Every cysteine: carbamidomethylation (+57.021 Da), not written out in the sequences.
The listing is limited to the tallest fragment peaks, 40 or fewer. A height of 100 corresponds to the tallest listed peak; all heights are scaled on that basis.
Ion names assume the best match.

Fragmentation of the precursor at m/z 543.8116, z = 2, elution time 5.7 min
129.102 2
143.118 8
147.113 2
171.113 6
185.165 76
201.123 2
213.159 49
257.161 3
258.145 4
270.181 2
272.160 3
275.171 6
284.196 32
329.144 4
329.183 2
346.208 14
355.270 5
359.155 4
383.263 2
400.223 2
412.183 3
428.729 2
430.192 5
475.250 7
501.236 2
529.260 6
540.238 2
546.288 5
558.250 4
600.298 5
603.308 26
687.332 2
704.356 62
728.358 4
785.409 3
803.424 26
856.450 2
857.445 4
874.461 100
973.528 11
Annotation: 147.113 y1, 275.171 y2, 346.208 y3, 475.250 y4, 546.288 y5, 603.308 y6, 704.356 y7, 803.424 y8, 874.461 y9, 973.528 y10, 213.159 b2, 284.196 b3, 383.263 b4, 129.102 y1-H2O, 257.161 y2-H2O, 258.145 y2-NH3, 329.183 y3-NH3, 529.260 y5-NH3, 687.332 y7-NH3, 785.409 y8-H2O, 856.450 y9-H2O, 428.729 y9-H2O^2+, 185.165 a2, 355.270 a4, 143.118 internal-VA-CO, 171.113 internal-VA, 201.123 internal-VT, 270.181 internal-VAV, 272.160 internal-AVT, 329.144 internal-EAQ, 359.155 internal-TGAE
Top candidate: IVAVTGAEAQK
Match probability: 0.99
Modified residues: none
Molecular formula: C47H83N13O16
Matched intensity: 94%
Backbone bonds with an ion: 10 of 10
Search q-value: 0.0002

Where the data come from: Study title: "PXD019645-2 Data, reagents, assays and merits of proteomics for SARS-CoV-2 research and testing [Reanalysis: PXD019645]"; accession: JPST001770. Proteins were cut into peptides with trypsin. Acquisition instrument: Orbitrap Fusion Lumos.